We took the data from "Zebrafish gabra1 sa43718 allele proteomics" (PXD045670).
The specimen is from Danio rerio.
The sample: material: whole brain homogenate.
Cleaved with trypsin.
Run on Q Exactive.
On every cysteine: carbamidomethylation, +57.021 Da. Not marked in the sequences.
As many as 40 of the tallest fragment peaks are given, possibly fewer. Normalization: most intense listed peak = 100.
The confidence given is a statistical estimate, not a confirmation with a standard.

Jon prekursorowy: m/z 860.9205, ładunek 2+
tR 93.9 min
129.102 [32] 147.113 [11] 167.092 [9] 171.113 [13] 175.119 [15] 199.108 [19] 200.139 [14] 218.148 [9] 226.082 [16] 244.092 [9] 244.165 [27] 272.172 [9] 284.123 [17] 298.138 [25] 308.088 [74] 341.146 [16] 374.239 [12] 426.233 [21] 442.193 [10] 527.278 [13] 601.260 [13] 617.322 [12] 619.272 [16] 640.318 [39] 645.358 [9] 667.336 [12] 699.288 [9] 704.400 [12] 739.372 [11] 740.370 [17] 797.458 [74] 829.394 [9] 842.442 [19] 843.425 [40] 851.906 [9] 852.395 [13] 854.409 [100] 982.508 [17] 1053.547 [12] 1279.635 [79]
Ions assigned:
175.12: y(1)+
272.17: y(2)+
854.41: y(8)+
982.51: y(9)+
1053.55: y(10)+
527.28: y(10)++
1279.64: y(12)+
640.32: y(12)++
739.37: y(14)++
244.09: b(2)+
341.15: b(3)+
442.19: b(4)+
226.08: b(2)-H2O+
851.91: precursor-H2O++
852.40: precursor-NH3++
171.11: internal PT-CO
199.11: internal PT
200.14: internal AK
298.14: internal PEA
426.23: internal PEAK
Match: (ac)-SNPTPEAKPGNAENPR [99%]
Modifications: acetylation on the N-terminus
Elemental formula: C71H113N23O27
Theoretical neutral mass: 1719.8176 Da
Precursor error: +5.1 ppm
Share of listed intensity explained: 52%
From protein: Peptidyl-prolyl cis-trans isomerase D (ppid, Q6IQL7)
Residues whose order the peaks leave open: S1-N2, P5-E6, P9-N14